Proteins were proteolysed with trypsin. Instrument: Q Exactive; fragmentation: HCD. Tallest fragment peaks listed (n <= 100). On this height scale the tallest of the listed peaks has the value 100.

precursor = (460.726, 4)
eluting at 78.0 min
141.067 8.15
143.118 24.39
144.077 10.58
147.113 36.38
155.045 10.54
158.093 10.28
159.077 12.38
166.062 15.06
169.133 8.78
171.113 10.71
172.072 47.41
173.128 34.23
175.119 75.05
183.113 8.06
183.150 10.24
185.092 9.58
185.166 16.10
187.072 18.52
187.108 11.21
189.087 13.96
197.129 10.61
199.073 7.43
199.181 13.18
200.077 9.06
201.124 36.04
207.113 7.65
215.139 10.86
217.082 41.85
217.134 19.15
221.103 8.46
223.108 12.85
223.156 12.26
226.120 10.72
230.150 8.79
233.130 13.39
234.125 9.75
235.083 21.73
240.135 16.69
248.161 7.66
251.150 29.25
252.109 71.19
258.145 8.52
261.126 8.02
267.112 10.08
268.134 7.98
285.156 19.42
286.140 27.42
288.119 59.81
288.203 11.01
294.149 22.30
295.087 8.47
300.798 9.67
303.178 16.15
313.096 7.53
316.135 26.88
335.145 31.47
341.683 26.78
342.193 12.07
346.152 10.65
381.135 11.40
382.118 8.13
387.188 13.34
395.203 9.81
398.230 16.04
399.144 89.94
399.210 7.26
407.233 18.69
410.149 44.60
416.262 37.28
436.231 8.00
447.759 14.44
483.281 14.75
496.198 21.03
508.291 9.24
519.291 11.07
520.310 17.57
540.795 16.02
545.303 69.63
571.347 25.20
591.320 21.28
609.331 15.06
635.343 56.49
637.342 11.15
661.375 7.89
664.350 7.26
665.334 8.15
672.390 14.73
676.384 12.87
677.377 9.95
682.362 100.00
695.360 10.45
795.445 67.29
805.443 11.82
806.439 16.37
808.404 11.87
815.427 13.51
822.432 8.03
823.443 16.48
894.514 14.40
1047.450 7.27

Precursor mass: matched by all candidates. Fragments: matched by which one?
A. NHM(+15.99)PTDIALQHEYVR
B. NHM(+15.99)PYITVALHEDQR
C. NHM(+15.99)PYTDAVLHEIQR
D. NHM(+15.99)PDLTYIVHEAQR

NHM(+15.99)PYTDAVLHEIQR, option C. Matched b and y ions per candidate: 5 for A, 7 for B, 17 for C and 6 for D.

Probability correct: 0.99
Annotated peaks: 175.12 y_1 +R; 303.18 y_2 +Q; 416.26 y_3 +I; 545.30 y_4 +E; 682.36 y_5 +H; 341.68 y_5 2+; 795.45 y_6 +L; 398.23 y_6 2+; 894.51 y_7 +V; 447.76 y_7 2+; 483.28 y_8 2+ +A; 540.80 y_9 2+ +D; 591.32 y_10 2+ +T; 252.11 b_2 +NH; 399.14 b_3 +M(+15.99); 200.08 b_3 2+; 496.20 b_4 +P; 158.09 y_1-NH3; 664.35 y_5-H2O; 665.33 y_5-NH3; 235.08 b_2-NH3; 335.15 b_3-CH4SO; 381.14 b_3-H2O; 382.12 b_3-NH3; 286.14 internal DAV; 288.12 internal TDA; 387.19 internal TDAV